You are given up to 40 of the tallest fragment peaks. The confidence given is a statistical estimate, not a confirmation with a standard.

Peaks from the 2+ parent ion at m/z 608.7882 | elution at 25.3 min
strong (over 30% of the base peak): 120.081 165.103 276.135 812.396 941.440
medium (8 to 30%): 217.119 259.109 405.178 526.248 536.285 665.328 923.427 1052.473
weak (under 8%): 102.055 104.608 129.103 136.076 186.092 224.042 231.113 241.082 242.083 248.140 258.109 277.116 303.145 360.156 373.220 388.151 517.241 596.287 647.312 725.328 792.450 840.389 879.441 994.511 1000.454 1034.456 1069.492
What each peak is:
y2	217.119
y3	373.220
y4	536.285
y5	665.328
y6	812.396
y7	941.440
y8	1069.492
b2	276.135
b3	405.178
b7	1000.454
y1-H2O	102.055
y5-H2O	647.312
y7-H2O	923.427
y8-NH3	1052.473
y8-H2O²⁺	526.248
b2-NH3	259.109
b3-NH3	388.151
a2	248.140
int. QE	258.109
int. FEYR	596.287
immonium F	120.081
immonium Y	136.076
Best candidate: FQEFEYRPT
Assignment confidence: confident
Next best: -
Modifications: none
Elemental formula: C57H77N13O17
Calculated monoisotopic mass: 1215.5560 Da
Mass error: +4.8 ppm
Matched intensity: 82%
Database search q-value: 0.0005
Protein match: Sporulation-control protein (SAMN02745219_00241, A0A1M6ARB1)
Protein positions: 163-171
Observed mass: 1215.562 Da
Peptide ends: one end was not made by the enzyme
Order not fixed by the main ion series: P8-T9

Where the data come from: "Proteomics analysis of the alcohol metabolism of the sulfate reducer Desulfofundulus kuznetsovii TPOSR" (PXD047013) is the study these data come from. Species sampled: Desulfofundulus sp. TPOSR. The sample: strain: TPOSR (DSM 110707); genome: GCF_011393055.1; material: cells; treatment: lactate (20 mM) as electron donor; time: mid-exponential phase. The protein sample was treated with trypsin for digestion. Peptides were fragmented with HCD and the spectra were recorded on Orbitrap Exploris 480.